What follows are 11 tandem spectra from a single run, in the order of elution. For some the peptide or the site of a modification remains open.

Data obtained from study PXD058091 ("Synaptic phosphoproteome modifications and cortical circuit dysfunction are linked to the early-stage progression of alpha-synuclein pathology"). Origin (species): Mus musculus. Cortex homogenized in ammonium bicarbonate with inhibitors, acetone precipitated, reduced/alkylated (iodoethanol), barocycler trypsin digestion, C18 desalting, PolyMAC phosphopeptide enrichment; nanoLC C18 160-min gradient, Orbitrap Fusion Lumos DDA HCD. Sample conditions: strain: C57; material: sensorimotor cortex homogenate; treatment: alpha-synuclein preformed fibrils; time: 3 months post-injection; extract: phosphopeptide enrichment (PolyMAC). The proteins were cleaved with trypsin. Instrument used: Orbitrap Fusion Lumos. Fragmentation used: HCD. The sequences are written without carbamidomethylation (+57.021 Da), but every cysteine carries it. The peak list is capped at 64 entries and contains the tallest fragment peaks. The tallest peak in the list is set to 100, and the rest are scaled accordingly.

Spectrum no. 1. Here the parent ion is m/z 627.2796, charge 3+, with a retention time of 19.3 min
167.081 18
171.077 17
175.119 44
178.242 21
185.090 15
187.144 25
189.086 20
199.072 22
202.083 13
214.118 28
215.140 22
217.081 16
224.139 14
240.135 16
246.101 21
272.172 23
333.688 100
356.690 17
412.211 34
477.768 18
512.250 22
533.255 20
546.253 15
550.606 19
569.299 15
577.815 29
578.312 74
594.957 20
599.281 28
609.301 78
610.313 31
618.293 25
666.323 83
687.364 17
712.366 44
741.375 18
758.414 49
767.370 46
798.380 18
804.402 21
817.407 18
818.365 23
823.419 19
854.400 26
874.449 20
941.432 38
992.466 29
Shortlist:
1. RASQSS[Phospho]LESSTGPSYSR	40%
2. RASQS[Phospho]SLESSTGPSYSR	35%
3. RAS[Phospho]QSSLESSTGPSYSR	25%
Fragment assignments, assuming the first:
ion	m/z
y6	666.323
y5	609.301
y7	767.370
b7-H3PO4	712.366
y1	175.119
y9	941.432
b6-H3PO4	599.281
y8	854.400
y4	512.250
b7-H3PO4 2+	356.690

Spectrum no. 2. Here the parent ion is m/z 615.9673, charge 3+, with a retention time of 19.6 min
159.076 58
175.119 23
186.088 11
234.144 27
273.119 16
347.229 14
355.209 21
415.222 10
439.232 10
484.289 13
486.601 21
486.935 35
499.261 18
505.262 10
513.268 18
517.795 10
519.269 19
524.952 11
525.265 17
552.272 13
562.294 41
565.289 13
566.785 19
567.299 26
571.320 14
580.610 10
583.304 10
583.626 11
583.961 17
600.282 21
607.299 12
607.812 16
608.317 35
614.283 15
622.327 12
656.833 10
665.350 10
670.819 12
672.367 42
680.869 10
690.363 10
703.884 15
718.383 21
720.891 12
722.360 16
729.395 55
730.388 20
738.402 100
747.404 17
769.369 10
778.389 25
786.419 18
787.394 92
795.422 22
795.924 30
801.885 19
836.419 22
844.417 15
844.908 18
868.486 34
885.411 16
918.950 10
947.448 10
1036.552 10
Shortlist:
1. SANPTRPSS[Phospho]PVTSHISK	80%
2. SANPTRPS[Phospho]SPVTSHISK	15%
Fragment assignments, assuming the first:
ion	m/z
y14-H3PO4 2+	738.402
y14 2+	787.394
b2	159.076
y6	672.367
y8	868.486
y15-H3PO4 2+ M+1	795.924
y2	234.144
y14-H2O 2+	778.389
y15-H3PO4 2+	795.422
internal PTR	355.209
y14 3+	525.265
b3	273.119
y15 2+	844.417
y3	347.229
y5	571.320
y4	484.289
internal TSHI	439.232
precursor-H3PO4 3+	583.304

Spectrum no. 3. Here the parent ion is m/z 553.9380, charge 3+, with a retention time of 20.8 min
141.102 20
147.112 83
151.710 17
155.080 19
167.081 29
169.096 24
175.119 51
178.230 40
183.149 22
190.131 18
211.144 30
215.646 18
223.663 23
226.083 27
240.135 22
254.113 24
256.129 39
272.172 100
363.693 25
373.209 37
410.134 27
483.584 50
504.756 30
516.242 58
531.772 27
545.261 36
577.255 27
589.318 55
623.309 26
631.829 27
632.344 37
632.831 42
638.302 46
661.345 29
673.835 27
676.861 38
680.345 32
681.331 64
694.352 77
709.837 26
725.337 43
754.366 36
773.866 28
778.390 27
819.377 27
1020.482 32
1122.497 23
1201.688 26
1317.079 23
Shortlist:
1. LPSSPASPS[Phospho]PKGTPEK	50%
2. LPSSPASPSPKGT[Phospho]PEK	35%
Fragment assignments, assuming the first:
ion	m/z
y1	147.112
y15 3+	516.242
y12-H3PO4 2+	589.318
y12 2+	638.302
y14 2+	725.337
y13-H3PO4 2+	632.831
internal SPA	256.129
y3	373.209
y10-H2O 2+	545.261
y9	1020.482
b2	211.144
y15 2+	773.866
a2	183.149

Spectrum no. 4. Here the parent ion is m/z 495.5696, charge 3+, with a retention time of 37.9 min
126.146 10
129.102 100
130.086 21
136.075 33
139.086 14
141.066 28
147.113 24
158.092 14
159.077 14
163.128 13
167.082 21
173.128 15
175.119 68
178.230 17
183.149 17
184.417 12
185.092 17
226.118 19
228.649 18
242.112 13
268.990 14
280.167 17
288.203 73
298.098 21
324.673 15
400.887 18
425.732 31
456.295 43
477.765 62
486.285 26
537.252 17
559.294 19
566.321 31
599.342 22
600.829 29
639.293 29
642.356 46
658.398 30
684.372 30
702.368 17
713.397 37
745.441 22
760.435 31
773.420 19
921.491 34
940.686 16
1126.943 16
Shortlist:
1. GES[Phospho]PLAHAGEPALR	99%
Molecular formula: C60H98N19O23P
Theoretical neutral mass: 1483.6821 Da
Cleavages seen: 8 of 13
Fragment assignments:
ion	m/z
y2	288.203
y1	175.119
y6	642.356
y4	456.295
y7	713.397
y9	921.491
y11 2+	566.321
y8 2+	425.732
y12-H3PO4 2+	600.829
y4 2+	228.649
y1-NH3	158.092
a2	159.077

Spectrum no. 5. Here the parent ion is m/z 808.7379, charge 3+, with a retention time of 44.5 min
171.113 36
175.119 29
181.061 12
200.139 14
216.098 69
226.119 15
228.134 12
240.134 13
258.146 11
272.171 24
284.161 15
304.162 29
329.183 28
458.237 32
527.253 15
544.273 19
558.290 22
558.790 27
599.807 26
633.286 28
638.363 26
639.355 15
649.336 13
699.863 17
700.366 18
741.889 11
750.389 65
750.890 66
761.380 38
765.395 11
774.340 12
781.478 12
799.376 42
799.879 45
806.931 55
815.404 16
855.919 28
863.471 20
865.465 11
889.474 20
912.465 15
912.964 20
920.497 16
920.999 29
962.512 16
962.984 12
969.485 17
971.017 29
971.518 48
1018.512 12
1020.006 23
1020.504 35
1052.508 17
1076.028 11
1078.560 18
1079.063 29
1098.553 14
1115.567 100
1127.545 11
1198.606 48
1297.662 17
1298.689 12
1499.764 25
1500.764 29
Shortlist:
1. GISQTNLITTVT[Phospho]PEKKAEEER	99%
Molecular formula: C99H171N28O40P
Theoretical neutral mass: 2423.1945 Da
Cleavages seen: 14 of 20
Fragment assignments:
ion	m/z
y9	1115.567
internal SQ	216.098
y13-H3PO4 2+ M+1	750.890
y13-H3PO4 2+	750.389
y14-H3PO4 2+	806.931
y10-H3PO4	1198.606
y17-H3PO4 2+ M+1	971.518
y13 2+ M+1	799.879
y13 2+	799.376
y6	761.380
b2	171.113
y17 2+ M+1	1020.504
y13-H3PO4 M+1	1500.764
y16-H3PO4 2+ M+1	920.999
y17-H3PO4 2+	971.017
y1	175.119
y2	304.162
y19-H3PO4 2+ M+1	1079.063
y5	633.286
internal ISQ	329.183
y14 2+	855.919
y9 2+ M+1	558.790
y10-H3PO4 2+	599.807
y13-H3PO4	1499.764
y17 2+	1020.006
y9 2+	558.290
y7	889.474
y15 2+ M+1	912.964
y15-H3PO4 2+	863.471
y12-H3PO4 2+ M+1	700.366
y19-H3PO4 2+	1078.560
y12-H3PO4 2+	699.863
y11-H3PO4	1297.662
y16 2+	969.485
b19-NH3 2+	1052.508
y16-H3PO4 2+	920.497
y15 2+	912.465
y9-NH3	1098.553
internal KA	200.139
y11-H3PO4 2+	649.336
b3-H2O	240.134
y8	1018.512
internal NL	228.134
y19 2+	1127.545
b3	258.146

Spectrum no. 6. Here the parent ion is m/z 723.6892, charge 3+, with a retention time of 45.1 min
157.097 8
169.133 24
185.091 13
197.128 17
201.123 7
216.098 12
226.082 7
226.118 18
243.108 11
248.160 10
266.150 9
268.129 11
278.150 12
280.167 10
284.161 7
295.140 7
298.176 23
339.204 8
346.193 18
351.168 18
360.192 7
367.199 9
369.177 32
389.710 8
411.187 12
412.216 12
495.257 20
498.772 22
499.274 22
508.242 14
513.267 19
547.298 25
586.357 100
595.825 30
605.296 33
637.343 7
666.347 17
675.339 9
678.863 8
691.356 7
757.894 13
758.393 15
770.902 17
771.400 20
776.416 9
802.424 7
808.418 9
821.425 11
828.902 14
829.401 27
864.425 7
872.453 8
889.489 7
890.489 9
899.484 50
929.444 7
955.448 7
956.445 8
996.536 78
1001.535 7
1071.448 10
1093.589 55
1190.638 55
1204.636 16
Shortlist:
1. GASPVTPSTT[Phospho]PPPPTDPQLTK	85%
2. GASPVTPS[Phospho]TTPPPPTDPQLTK	10%
Molecular formula: C92H150N23O35P
Theoretical neutral mass: 2168.0402 Da
Cleavages seen: 10 of 20
Fragment assignments, assuming the first:
ion	m/z
y5	586.357
y9	996.536
y11	1190.638
y10	1093.589
y8	899.484
internal PPPPTD	605.296
y11 2+	595.825
y15 2+ M+1	829.401
y10 2+	547.298
internal PV-CO	169.133
internal PVT	298.176
y9 2+ M+1	499.274
y9 2+	498.772
b6-H2O	495.257
b6	513.267
internal PQ	226.118
internal PV	197.128
internal PPPTD	508.242
y15 2+	828.902
internal SP	185.091
internal PPTD	411.187
b5	412.216
b3	216.098
y2	248.160
internal PVT-H2O	280.167
internal SPV-H2O	266.150
internal PQL	339.204
internal SP-CO	157.097
b4-H2O	295.140
internal SPV	284.161
internal VT	201.123
y7	802.424
y12-H3PO4 2+	637.343

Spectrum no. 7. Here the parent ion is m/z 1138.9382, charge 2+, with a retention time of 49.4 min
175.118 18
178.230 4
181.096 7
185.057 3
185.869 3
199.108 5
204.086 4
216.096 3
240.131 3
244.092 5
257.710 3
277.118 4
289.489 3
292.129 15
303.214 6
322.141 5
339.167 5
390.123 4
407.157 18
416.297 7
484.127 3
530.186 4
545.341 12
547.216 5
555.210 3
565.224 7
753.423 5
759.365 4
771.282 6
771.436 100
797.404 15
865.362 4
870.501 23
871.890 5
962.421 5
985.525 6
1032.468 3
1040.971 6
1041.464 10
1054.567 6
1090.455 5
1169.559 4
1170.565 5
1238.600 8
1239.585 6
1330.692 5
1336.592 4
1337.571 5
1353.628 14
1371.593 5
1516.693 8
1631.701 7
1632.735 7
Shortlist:
1. SAYQDYDS[Phospho]DS[Phospho]DVPEELKR	55%
2. SAYQDY[Phospho]DSDS[Phospho]DVPEELKR	35%
3. SAYQDY[Phospho]DS[Phospho]DSDVPEELKR	5%
Fragment assignments, assuming the first:
ion	m/z
y6	771.436
y7	870.501
y1	175.118
internal YQD	407.157
internal YQ	292.129
y4	545.341
b5	565.224
y3	416.297
y8	985.525
y2	303.214
y9-H3PO4	1054.567
y6-H2O	753.423
internal QD	244.092
b3	322.141
b5-H2O	547.216
y10-H3PO4 M+1	1170.565
y14-H3PO4 2+	865.362
y10-H3PO4	1169.559
y11-H3PO4	1336.592
internal QD-CO	216.096

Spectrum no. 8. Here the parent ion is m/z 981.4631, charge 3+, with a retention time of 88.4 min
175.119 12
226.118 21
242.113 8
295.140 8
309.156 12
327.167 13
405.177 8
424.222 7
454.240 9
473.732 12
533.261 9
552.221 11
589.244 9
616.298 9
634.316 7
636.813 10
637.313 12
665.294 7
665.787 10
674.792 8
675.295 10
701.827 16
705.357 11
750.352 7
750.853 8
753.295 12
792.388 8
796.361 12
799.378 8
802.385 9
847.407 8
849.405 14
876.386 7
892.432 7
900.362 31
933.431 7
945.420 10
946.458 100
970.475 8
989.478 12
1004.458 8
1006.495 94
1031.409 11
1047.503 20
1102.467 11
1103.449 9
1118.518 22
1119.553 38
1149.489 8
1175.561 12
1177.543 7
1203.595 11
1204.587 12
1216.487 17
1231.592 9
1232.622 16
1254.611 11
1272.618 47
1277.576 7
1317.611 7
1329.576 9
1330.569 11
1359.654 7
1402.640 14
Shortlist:
1. APGS[Phospho]PVSSLSADQASSSTLLPLNSGEFSR	70%
2. APGSPVS[Phospho]SLSADQASSSTLLPLNSGEFSR	10%
3. APGSPVSS[Phospho]LSADQASSSTLLPLNSGEFSR	5%
Fragment assignments, assuming the first:
ion	m/z
y18-NH3 2+	946.458
y9	1006.495
b3	226.118
y1	175.119
y7	796.361
y9-NH3	989.478
b14-H2O	1330.569
b10-H2O	945.420
b6	589.244
b4-H3PO4	295.140
b12	1149.489
y6-NH3	665.294
b9	876.386

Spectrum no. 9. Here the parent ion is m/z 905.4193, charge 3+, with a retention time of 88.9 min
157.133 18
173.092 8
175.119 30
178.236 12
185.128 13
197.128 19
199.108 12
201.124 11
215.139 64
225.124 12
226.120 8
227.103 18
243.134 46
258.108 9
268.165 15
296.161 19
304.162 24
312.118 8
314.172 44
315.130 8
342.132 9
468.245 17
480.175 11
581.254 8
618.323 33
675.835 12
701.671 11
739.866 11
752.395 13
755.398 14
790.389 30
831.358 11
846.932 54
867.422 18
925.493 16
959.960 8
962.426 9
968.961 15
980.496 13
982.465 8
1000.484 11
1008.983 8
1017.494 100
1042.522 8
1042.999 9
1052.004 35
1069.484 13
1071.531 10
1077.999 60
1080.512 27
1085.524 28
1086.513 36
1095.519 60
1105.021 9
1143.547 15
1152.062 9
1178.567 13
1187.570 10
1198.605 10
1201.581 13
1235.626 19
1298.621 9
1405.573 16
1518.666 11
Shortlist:
1. ELALSS[Phospho]PEDLTQDFEELKREER	90%
Molecular formula: C112H181N30O46P
Theoretical neutral mass: 2713.2484 Da
Cleavages seen: 11 of 21
Fragment assignments:
ion	m/z
y16 2+	1017.494
a2	215.139
y18-H3PO4 2+	1095.519
y13 2+	846.932
b2	243.134
b3	314.172
y17-H3PO4 2+	1052.004
y9 2+	618.323
y12 2+	790.389
y1	175.119
y2	304.162
b3-H2O	296.161
internal PE	227.103
internal LA-CO	157.133
y15 2+	968.961
internal LA	185.128
b2-H2O	225.124
internal PE-CO	199.108
y10 2+	675.835
y11 2+	739.866
internal LS	201.124
y20-H3PO4 2+	1187.570
internal PED	342.132
y19-H3PO4 2+	1152.062
y16-NH3 2+	1008.983
y15-H2O 2+	959.960
Likely also present: ADQELMTYSHDNIICGITSVSFSK [z=3] - b3 315.130, y4 468.245, y7 755.398, y9 925.493, y10 1085.524, b12 1405.573

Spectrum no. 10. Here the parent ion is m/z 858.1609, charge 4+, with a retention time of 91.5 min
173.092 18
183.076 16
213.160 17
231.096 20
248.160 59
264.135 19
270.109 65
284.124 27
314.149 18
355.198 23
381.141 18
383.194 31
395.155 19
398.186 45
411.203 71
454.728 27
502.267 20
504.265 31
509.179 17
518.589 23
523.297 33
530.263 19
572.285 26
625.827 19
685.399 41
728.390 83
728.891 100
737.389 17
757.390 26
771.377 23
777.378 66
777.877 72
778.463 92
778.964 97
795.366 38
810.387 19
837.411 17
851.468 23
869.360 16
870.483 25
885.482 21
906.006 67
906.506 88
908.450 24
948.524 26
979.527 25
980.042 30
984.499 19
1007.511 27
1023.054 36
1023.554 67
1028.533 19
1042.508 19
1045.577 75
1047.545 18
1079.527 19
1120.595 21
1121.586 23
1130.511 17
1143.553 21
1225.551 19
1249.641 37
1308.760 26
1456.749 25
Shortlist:
1. GIKDDEHIVLEPGDLFPPFS[Phospho]PPPS[Phospho]PRGEVK	90%
Molecular formula: C150H231N37O51P2
Theoretical neutral mass: 3428.6095 Da
Cleavages seen: 7 of 29
Fragment assignments:
ion	m/z
y10-H3PO4	1045.577
y14-H3PO4 2+ M+1	777.877
y14-H3PO4 2+	777.378
internal PGD	270.109
b7 2+	398.186
y6	685.399
b7	795.366
b11	1249.641
y10-H3PO4 2+	523.297
internal PGDL	383.194
b9 2+	504.265
b9	1007.511
internal EPG	284.124
b8 2+	454.728
y10 2+	572.285
y9-H3PO4	948.524
a9	979.527
b8	908.450
y8-H3PO4	851.468
b10	1120.595
y10	1143.553
internal PGDLF	530.263
internal PPFS[Phospho]	509.179

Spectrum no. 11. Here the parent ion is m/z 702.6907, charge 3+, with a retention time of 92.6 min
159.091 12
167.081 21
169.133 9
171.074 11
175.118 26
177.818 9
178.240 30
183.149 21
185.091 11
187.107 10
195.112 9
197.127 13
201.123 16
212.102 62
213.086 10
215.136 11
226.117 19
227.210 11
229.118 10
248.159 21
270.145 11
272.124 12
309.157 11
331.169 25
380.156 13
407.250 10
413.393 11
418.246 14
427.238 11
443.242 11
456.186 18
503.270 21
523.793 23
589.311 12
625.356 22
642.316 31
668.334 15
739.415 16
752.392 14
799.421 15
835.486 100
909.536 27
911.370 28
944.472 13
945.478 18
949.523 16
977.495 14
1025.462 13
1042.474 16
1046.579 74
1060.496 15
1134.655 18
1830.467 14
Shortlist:
1. TPAPS[Phospho]PQTSLPNPITYLTK	65%
2. TPAPSPQTS[Phospho]LPNPITYLTK	10%
3. T[Phospho]PAPSPQTSLPNPITYLTK	5%
4. TPAPSPQT[Phospho]SLPNPITYLTK	5%
Fragment assignments, assuming the first:
ion	m/z
y7	835.486
y9	1046.579
y9 2+	523.793
y5	625.356
y2	248.159
y17-H2O 2+	945.478
y8	949.523
y7 2+	418.246
b3	270.145